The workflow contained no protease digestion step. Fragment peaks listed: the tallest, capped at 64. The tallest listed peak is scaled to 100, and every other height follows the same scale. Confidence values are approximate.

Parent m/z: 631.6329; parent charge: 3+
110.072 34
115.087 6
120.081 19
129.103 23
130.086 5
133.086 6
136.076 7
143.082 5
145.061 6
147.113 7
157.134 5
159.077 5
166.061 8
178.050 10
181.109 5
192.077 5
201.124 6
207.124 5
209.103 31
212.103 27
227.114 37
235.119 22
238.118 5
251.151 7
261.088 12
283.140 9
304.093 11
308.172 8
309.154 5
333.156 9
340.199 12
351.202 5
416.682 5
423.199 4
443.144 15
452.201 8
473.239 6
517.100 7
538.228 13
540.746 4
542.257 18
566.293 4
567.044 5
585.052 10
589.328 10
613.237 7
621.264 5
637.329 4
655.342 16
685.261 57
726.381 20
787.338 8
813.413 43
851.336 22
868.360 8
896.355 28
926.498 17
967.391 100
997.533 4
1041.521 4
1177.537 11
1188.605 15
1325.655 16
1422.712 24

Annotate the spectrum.
* 227.114 = y2
* 340.199 = y3
* 542.257 = y5
* 655.342 = y6
* 726.381 = y7
* 813.413 = y8
* 926.498 = y9
* 997.533 = y10
* 209.103 = b2
* 308.172 = b3
* 423.199 = b4
* 212.103 = b4^2
* 538.228 = b5
* 685.261 = b6
* 896.355 = b8
* 967.391 = b9
* 540.746 = b10^2
* 637.329 = y6-H2O
* 621.264 = b6-CH4SO
* 181.109 = a2
* 868.360 = a8
* 159.077 = SA internal
* 201.124 = LS internal
* 251.151 = LH internal
* 283.140 = PNA internal
* 110.072 = imm H

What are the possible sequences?
1. AHVDDM[Oxidation]PNALSALSDLHA - 99%

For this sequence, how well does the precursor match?
The expected m/z is 631.6318, making the error +1.8 ppm.

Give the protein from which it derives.
Hemoglobin subunit alpha (HBA1, P69905), residues 72 to 89.

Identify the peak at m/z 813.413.
You are looking at y8 at m/z 813.413, which corresponds to the last 8 residues (SALSDLHA), charge 1+.

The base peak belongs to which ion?
The ion observed at m/z 967.391 is b9. It represents the first 9 residues (AHVDDMPNA), charge 1+.